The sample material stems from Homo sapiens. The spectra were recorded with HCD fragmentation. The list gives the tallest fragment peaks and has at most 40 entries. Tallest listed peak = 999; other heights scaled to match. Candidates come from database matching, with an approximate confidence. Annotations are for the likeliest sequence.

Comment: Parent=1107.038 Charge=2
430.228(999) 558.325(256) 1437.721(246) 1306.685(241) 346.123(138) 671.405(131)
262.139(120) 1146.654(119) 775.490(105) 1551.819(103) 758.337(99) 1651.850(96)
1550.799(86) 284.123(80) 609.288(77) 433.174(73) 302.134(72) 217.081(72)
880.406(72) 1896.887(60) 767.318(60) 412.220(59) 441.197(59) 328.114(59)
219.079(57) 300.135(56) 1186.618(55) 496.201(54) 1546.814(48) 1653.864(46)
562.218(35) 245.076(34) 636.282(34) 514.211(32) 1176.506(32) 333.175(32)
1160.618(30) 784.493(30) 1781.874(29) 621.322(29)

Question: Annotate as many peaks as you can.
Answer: 262.139 -> y2, 333.175 -> y3, 430.228 -> y4, 558.325 -> y5, 671.405 -> y6, 784.493 -> y7, 1146.654 -> y10, 1306.685 -> y11, 1437.721 -> y12, 1550.799 -> y13, 1651.850 -> y14, 219.079 -> b2, 433.174 -> b4, 562.218 -> b5, 412.220 -> y4-H2O, 300.135 -> b3-H2O, 758.337 -> b7-H2O, 217.081 -> internal DE-CO, 245.076 -> internal DE, 284.123 -> internal PAD, 302.134 -> internal SVD, 328.114 -> internal DET-H2O, 346.123 -> internal DET

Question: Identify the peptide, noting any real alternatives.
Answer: MSVDETLMC[Carbamidomethyl]SFQILKPADK (99%)

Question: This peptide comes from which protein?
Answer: Serine/threonine-protein phosphatase PP1-alpha catalytic subunit (PPP1CA, P62136), residues 283 to 301.

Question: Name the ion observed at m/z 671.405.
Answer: It is y6 at m/z 671.405: the last 6 residues (LKPADK), charge 1+.